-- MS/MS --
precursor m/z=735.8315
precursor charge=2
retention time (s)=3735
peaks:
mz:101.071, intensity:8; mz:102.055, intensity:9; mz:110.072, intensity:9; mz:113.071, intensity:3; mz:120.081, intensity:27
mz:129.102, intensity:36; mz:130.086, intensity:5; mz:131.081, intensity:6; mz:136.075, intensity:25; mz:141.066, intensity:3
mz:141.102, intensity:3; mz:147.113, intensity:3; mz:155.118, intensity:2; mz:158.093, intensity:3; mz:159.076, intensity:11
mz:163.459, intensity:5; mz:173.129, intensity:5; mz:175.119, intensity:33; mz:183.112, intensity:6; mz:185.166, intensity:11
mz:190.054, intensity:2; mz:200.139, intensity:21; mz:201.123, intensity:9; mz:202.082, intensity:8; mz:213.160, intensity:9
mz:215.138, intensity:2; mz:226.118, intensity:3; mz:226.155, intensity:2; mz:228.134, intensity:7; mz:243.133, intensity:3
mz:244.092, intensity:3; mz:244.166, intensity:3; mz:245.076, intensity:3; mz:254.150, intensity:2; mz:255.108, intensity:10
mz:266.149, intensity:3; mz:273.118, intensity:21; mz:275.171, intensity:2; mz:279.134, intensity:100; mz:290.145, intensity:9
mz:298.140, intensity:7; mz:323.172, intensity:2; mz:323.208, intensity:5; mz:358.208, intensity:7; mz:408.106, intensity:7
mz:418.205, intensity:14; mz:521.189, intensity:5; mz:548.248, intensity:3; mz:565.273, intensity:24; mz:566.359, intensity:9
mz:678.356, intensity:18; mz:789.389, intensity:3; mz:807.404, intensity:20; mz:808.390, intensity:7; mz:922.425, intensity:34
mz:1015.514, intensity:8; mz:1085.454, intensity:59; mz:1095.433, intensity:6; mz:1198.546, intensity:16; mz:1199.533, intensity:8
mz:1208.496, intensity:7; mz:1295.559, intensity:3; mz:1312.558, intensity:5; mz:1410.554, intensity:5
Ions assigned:
175.119  y1
290.145  y2
418.205  y3
565.273  y4
678.356  y5
807.404  y6
922.425  y7
1085.454  y8
1198.546  y9
159.076  b2
273.118  b3
158.093  y1-NH3
548.248  y4-NH3
789.389  y6-H2O
1295.559  y10-NH3
141.066  b2-H2O
255.108  b3-H2O
131.081  a2
200.139  int(NI-CO)
202.082  int(SN)
215.138  int(EL-CO)
228.134  int(NI)
243.133  int(EL)
244.092  int(QD)
245.076  int(DE)
408.106  int(M(diox)DE)
521.189  int(IM(diox)DE)
101.071  imm(Q)
102.055  imm(E)
120.081  imm(F)
Call: ASNIM(diox)DELFQDR (confidence 0.90)
Modifications: dioxidation on M5
Bond coverage: 10 of 11
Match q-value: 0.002
Observed mass: 1469.648 Da
Stretches of unproven order: A1-S2

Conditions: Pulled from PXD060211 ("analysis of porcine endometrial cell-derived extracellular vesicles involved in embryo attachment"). Organism of origin: Sus scrofa domesticus. Conditions of this sample: strain: primary endometrial cells; material: extracellular vesicles from cell culture medium; medium: DMEM without fetal bovine serum. The proteins underwent trypsin digestion. Instrument: Q Exactive.